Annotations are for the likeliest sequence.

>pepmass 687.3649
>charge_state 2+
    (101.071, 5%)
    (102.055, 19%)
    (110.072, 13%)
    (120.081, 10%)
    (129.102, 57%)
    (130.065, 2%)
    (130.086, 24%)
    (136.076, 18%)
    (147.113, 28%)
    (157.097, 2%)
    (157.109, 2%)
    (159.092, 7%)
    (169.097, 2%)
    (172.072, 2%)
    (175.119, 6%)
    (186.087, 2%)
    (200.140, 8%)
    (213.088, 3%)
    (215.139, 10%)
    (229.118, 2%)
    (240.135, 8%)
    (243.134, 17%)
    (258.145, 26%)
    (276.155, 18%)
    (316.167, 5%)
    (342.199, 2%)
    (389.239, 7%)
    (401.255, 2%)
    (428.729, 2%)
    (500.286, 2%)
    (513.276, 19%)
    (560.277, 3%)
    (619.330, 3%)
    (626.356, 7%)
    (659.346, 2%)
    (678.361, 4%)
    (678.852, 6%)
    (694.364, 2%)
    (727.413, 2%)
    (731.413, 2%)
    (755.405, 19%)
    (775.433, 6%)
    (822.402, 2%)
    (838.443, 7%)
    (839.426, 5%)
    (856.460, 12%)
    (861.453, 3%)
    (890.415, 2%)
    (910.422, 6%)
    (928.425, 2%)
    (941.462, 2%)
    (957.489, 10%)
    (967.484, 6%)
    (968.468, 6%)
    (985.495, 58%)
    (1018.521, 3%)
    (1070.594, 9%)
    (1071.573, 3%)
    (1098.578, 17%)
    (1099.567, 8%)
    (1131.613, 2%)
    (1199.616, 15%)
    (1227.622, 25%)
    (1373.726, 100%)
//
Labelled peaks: 147.113: y1 +K; 276.155: y2 +E; 389.239: y3 +L; 619.330: y5 +TE; 861.453: y7 +LE; 513.276: b4; 626.356: b5 +L; 755.405: b6 +E; 856.460: b7 +T; 428.729: b7^2+; 985.495: b8 +E; 1098.578: b9 +L; 1227.622: b10 +E; 129.102: y1-H2O; 130.086: y1-NH3; 258.145: y2-H2O; 1199.616: y10-H2O; 838.443: b7-H2O; 839.426: b7-NH3; 967.484: b8-H2O; 968.468: b8-NH3; 727.413: a6; 678.361: p-H2O^2+; 678.852: p-NH3^2+; 1373.726: p; 215.139: LE-CO internal; 229.118: DL internal; 243.134: LE internal; 101.071: imm. Q; 102.055: imm. E
First choice: RIQDLETELEK, probability 0.99
Modified residues: none | Chemical formula: C58H100N16O22 | Monoisotopic mass: 1372.7198 Da | Cleavages seen: 7 of 10 | Protein match: Hyaluronan mediated motility receptor (HMMR, O75330) | Position in protein: 104-114 | Protein's organism: Homo sapiens | Precursor neutral mass: 1372.715 Da | Order not fixed by the main ion series: R1-D4

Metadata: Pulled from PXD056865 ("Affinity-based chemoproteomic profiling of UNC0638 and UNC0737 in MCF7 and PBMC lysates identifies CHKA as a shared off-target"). This sample is of Homo sapiens origin. Affinity-based chemoproteomics was used to find protein targets of the G9a/GLP inhibitor UNC0638 and its inactive control UNC0737. A biotinylated UNC0638 analogue on streptavidin beads enriched binders from MCF7 or PBMC lysates pre-incubated with DMSO, UNC0638 or UNC0737 as competitors. The sample: strain: MCF7; material: whole cell lysate; extract: affinity pull-down on immobilised UNC0965 (biotinylated UNC0638). Digested with trypsin. MS used: Q Exactive. Peaks come from MaxQuant's processed lists, in which most multiply charged fragments are given as 1+.